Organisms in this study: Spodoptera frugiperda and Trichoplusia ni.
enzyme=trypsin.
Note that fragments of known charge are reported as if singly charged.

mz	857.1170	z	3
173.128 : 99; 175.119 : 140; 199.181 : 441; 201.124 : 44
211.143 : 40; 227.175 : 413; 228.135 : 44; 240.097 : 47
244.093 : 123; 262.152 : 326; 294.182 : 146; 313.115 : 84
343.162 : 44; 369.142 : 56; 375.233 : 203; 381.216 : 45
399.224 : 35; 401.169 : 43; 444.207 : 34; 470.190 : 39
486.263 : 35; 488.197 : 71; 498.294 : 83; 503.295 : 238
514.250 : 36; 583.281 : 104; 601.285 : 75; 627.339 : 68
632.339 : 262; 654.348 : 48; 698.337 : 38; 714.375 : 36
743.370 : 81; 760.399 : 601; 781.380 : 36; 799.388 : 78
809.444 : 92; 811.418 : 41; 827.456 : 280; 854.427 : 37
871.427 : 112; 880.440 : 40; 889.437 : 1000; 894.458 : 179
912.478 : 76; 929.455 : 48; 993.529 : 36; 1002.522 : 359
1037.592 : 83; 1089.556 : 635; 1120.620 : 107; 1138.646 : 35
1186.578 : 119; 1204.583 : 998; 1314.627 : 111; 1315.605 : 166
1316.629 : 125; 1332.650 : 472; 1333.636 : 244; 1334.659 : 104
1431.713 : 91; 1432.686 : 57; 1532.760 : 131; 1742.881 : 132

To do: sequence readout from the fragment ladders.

The precursor ion (m/z 857.1170, charge 3+) has a neutral mass of 2568.329 Da.

y series (read from the C-terminus; start 19.018, water plus a proton):
y1 175.119: +156.101 = R
y2 262.152: +87.033 = S
y3 375.233: +113.081 = L/I
y4 503.295: +128.062 = Q
y5 632.339: +129.044 = E
y6 760.399: +128.060 = Q
y7 889.437: +129.038 = E
y8 1002.522: +113.085 = L/I
y9 1089.556: +87.034 = S
y10 1204.583: +115.027 = D
y11 1332.650: +128.067 = Q
y12 1431.713: +99.063 = V
y13 1532.760: +101.047 = T
y15 1742.881: +210.121 = possibly L/I + P (order not shown)
Final y -> MH+: 826.46 = an unresolved gap

b series (read from the N-terminus; start 1.007, a proton):
b2 227.175: +226.168 = possibly L/I + L/I
b 827.456: +600.281 = an unresolved gap
b 1037.592: +210.136 = possibly L/I + P (order not shown)
b 1138.646: +101.054 = T

These singly charged ions give only part of the sequence: (226.168 Da)(600.281 Da)(210.136 Da)TVQDSLEQEQLSR. L stands for leucine or isoleucine, which have the same mass.

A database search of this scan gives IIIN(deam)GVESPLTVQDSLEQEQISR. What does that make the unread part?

II weighs 226.168, for the gap of 226.168.
IN(deam)GVES weighs 600.276, for the gap of 600.281.
PL weighs 210.137, for the gap of 210.136.
Peptide mass: 2568.328 Da (calculated).

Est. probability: 90%
Fragment annotation: int TV-CO (173.128), y1 (175.119), a2 (199.181), int TV (201.124), int PL (211.143), b2 (227.175), int VQ (228.135), int QD (244.093), y2 (262.152), int VQD (343.162), y3 (375.233), int IIN(deam)G (399.224), int N(deam)GVE (401.169), int TVQD (444.207), y4-NH3 (486.263), y4 (503.295), y5 (632.339), int PLTVQD (654.348), y6-NH3 (743.370), y6 (760.399), b8-H2O (809.444), b8 (827.456), y7-H2O (871.427), y7 (889.437), y8 (1002.522), b10 (1037.592), y9 (1089.556), b11-H2O (1120.620), b11 (1138.646), y10-H2O (1186.578), y10 (1204.583), y11-H2O (1314.627), y11-NH3 (1315.605), y11 (1332.650), y12 (1431.713), y13 (1532.760), y15 (1742.881)